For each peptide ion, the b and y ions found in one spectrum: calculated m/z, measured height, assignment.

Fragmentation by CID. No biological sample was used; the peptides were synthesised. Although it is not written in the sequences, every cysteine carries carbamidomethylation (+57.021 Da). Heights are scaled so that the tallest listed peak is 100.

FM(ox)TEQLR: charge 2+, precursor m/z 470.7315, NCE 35
175.12 = 3 [y1], 273.16 = 1 [y4^2+], 288.20 = 4 [y2], 295.11 = 23 [b2], 323.68 = 1 [y5^2+], 396.16 = 5 [b3]
397.20 = 5 [y6^2+], 416.26 = 7 [y3], 525.20 = 2 [b4], 545.30 = 11 [y4], 646.35 = 100 [y5], 653.26 = 1 [b5]
766.34 = 2 [b6], 793.39 = 4 [y6]

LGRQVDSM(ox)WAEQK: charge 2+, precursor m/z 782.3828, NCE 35
275.17 = 8 [y2], 327.21 = 3 [b3], 335.19 = 1 [b6^2+], 404.21 = 4 [y3], 448.20 = 1 [y7^2+], 452.22 = 1 [b8^2+]
455.27 = 2 [b4], 475.25 = 10 [y4], 505.72 = 1 [y8^2+], 554.34 = 8 [b5], 555.25 = 1 [y9^2+], 580.78 = 2 [b10^2+]
645.30 = 7 [b11^2+], 661.33 = 12 [y5], 669.37 = 100 [b6], 697.33 = 2 [y11^2+], 709.33 = 7 [b12^2+], 725.84 = 5 [y12^2+]
756.40 = 4 [b7], 808.37 = 2 [y6], 895.40 = 58 [y7], 903.44 = 14 [b8], 1010.42 = 7 [y8], 1089.51 = 10 [b9]
1109.49 = 3 [y9], 1160.55 = 18 [b10], 1237.55 = 2 [y10], 1289.59 = 35 [b11], 1417.65 = 10 [b12]

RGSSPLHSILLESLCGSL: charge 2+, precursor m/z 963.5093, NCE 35
276.16 = 2 [y3], 301.16 = 1 [b3], 388.19 = 10 [b4], 436.19 = 19 [y4], 468.26 = 10 [b9^2+], 485.25 = 7 [b5]
549.27 = 11 [y5], 581.34 = 16 [b11^2+], 598.33 = 21 [b6], 636.30 = 18 [y6], 645.86 = 17 [b12^2+], 664.85 = 5 [y12^2+]
689.38 = 23 [b13^2+], 721.39 = 7 [y13^2+], 735.39 = 63 [b7], 745.92 = 13 [b14^2+], 765.34 = 23 [y7], 769.92 = 3 [y14^2+]
813.43 = 9 [y15^2+], 822.42 = 23 [b8], 825.94 = 46 [b15^2+], 854.45 = 43 [b16^2+], 856.95 = 10 [y16^2+], 878.43 = 24 [y8]
885.46 = 7 [y17^2+], 897.96 = 64 [b17^2+], 935.51 = 100 [b9], 991.51 = 23 [y9], 1048.59 = 56 [b10], 1104.60 = 6 [y10]
1161.67 = 56 [b11], 1191.63 = 6 [y11], 1290.72 = 83 [b12], 1328.69 = 20 [y12], 1377.75 = 10 [b13], 1441.77 = 2 [y13]
1490.83 = 28 [b14], 1538.82 = 10 [y14], 1625.86 = 2 [y15], 1650.86 = 2 [b15], 1707.88 = 2 [b16]

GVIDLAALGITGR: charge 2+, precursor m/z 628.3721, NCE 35
232.14 = 13 [y2], 270.18 = 1 [b3], 333.19 = 29 [y3], 344.21 = 1 [y7^2+], 385.21 = 5 [b4], 446.27 = 34 [y4]
493.79 = 1 [y10^2+], 498.29 = 11 [b5], 503.29 = 100 [y5], 550.33 = 5 [y11^2+], 569.33 = 16 [b6], 616.38 = 23 [y6]
640.37 = 15 [b7], 687.41 = 27 [y7], 753.45 = 76 [b8], 758.45 = 19 [y8], 810.47 = 31 [b9], 871.54 = 4 [y9]
923.56 = 27 [b10], 986.56 = 5 [y10], 1024.60 = 28 [b11], 1081.63 = 2 [b12], 1099.65 = 2 [y11], 1198.72 = 1 [y12]

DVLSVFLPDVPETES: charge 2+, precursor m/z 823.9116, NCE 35
235.09 = 1 [y2], 328.19 = 2 [b3], 336.14 = 1 [y3], 415.22 = 1 [b4], 465.18 = 1 [y4], 514.29 = 2 [b5]
562.24 = 27 [y5], 661.30 = 14 [y6], 661.36 = 14 [b6], 774.44 = 52 [b7], 776.33 = 2 [y7], 871.49 = 1 [b8]
873.38 = 100 [y8], 986.47 = 18 [y9], 986.52 = 18 [b9], 1085.59 = 28 [b10], 1133.54 = 14 [y10], 1182.64 = 1 [b11]
1232.60 = 3 [y11], 1311.68 = 1 [b12], 1319.64 = 3 [y12], 1412.73 = 1 [b13], 1432.72 = 1 [y13], 1541.77 = 1 [b14]

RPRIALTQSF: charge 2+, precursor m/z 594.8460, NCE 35
166.09 = 1 [y1], 253.12 = 12 [y2], 254.16 = 17 [b2], 354.24 = 5 [b6^2+], 381.18 = 5 [y3], 404.76 = 5 [b7^2+]
410.26 = 7 [b3], 468.27 = 4 [y8^2+], 468.79 = 23 [b8^2+], 482.22 = 9 [y4], 512.31 = 100 [b9^2+], 523.35 = 5 [b4]
595.31 = 1 [y5], 666.35 = 1 [y6], 707.47 = 2 [b6], 779.43 = 3 [y7], 808.52 = 7 [b7], 935.53 = 19 [y8]
936.57 = 11 [b8], 1023.61 = 7 [b9], 1032.58 = 13 [y9]

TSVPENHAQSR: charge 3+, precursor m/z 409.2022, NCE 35
175.12 = 2 [y1], 189.09 = 11 [b2], 231.13 = 1 [y4^2+], 262.15 = 1 [y2], 288.16 = 6 [b3], 299.66 = 3 [y5^2+]
356.68 = 4 [y6^2+], 383.18 = 3 [b7^2+], 390.21 = 2 [y3], 418.70 = 1 [b8^2+], 461.25 = 3 [y4], 469.73 = 100 [y8^2+]
482.73 = 1 [b9^2+], 514.25 = 6 [b5], 519.26 = 57 [y9^2+], 526.24 = 1 [b10^2+], 562.78 = 10 [y10^2+], 598.31 = 1 [y5]
628.29 = 1 [b6], 712.35 = 1 [y6], 938.44 = 1 [y8]

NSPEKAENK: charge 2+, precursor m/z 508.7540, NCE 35
147.11 = 1 [y1], 202.08 = 11 [b2], 231.12 = 1 [y4^2+], 261.16 = 22 [y2], 295.17 = 1 [y5^2+], 299.14 = 1 [b3]
314.16 = 3 [b6^2+], 390.20 = 2 [y3], 408.22 = 100 [y7^2+], 428.18 = 3 [b4], 451.73 = 35 [y8^2+], 461.24 = 7 [y4]
556.27 = 3 [b5], 589.33 = 9 [y5], 627.31 = 1 [b6], 718.37 = 5 [y6], 756.35 = 28 [b7], 815.43 = 55 [y7]
870.40 = 14 [b8], 902.46 = 2 [y8]

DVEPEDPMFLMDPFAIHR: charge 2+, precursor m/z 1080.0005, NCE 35
312.18 = 2 [y2], 425.26 = 4 [y3], 441.20 = 5 [b4], 496.30 = 5 [y4], 550.29 = 1 [y9^2+], 570.24 = 1 [b5]
623.82 = 2 [y10^2+], 685.27 = 6 [b6], 689.34 = 6 [y11^2+], 737.87 = 27 [y12^2+], 740.42 = 100 [y6], 782.32 = 1 [b7]
795.38 = 7 [y13^2+], 855.45 = 23 [y7], 859.91 = 24 [y14^2+], 908.43 = 79 [y15^2+], 913.36 = 15 [b8], 972.95 = 9 [y16^2+]
986.49 = 18 [y8], 992.94 = 17 [b17^2+], 1022.49 = 31 [y17^2+], 1060.43 = 14 [b9], 1099.57 = 20 [y9], 1173.51 = 7 [b10]
1246.64 = 10 [y10], 1304.55 = 8 [b11], 1377.68 = 2 [y11], 1419.58 = 20 [b12], 1474.73 = 80 [y12], 1516.63 = 1 [b13]
1589.76 = 24 [y13], 1663.70 = 2 [b14], 1718.80 = 3 [y14], 1734.74 = 3 [b15], 1815.86 = 6 [y15], 1847.82 = 8 [b16]
1984.88 = 4 [b17]